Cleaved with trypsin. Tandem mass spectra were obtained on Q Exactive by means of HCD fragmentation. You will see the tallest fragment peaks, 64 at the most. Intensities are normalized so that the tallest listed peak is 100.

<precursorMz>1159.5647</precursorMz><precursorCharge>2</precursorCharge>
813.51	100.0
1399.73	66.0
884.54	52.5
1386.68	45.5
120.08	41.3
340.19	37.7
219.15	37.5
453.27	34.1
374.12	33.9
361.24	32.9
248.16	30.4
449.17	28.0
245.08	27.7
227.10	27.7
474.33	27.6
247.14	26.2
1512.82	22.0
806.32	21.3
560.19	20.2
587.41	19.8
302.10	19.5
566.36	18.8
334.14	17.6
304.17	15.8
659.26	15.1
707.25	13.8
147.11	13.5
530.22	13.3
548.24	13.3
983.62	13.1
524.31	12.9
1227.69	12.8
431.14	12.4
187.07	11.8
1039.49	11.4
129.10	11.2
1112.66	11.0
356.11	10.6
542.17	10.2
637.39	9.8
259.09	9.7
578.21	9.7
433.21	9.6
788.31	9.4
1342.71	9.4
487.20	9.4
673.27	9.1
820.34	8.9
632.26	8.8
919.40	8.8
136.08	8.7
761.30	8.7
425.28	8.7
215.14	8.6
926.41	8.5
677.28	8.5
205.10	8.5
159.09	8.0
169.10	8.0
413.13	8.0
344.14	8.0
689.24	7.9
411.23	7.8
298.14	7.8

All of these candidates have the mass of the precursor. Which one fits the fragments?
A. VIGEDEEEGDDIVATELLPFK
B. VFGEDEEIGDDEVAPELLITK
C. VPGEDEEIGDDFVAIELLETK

Answer: B
Matched b and y ions: 1 for A, 20 for B and 3 for C.

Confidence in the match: 99%
Ion assignments:
813.51: y7
1399.73: y13
884.54: y8
120.08: F immonium
340.19: int(PEL)
219.15: a2
453.27: int(PELL)
374.12: int(EDE)
361.24: y3
248.16: y2
449.17: int(FGED)
245.08: int(ED)
227.10: int(PE)
474.33: y4
247.14: b2
1512.82: y14
806.32: b7
587.41: y5
302.10: int(GED)
566.36: int(PELLI)
334.14: int(FGE)
304.17: b3
147.11: y1
548.24: b5
983.62: y9
1227.69: y11
431.14: int(GEDE)
187.07: int(GE)
129.10: y1-H2O
1112.66: y10
356.11: int(EDE-H2O)
259.09: int(EE)
433.21: b4
788.31: b7-H2O
1342.71: y12
487.20: int(DEEI)
919.40: b8
215.14: int(IT)
677.28: b6
205.10: int(FG)
169.10: int(AP)
344.14: int(DEV)
411.23: int(APEL)
298.14: int(APE)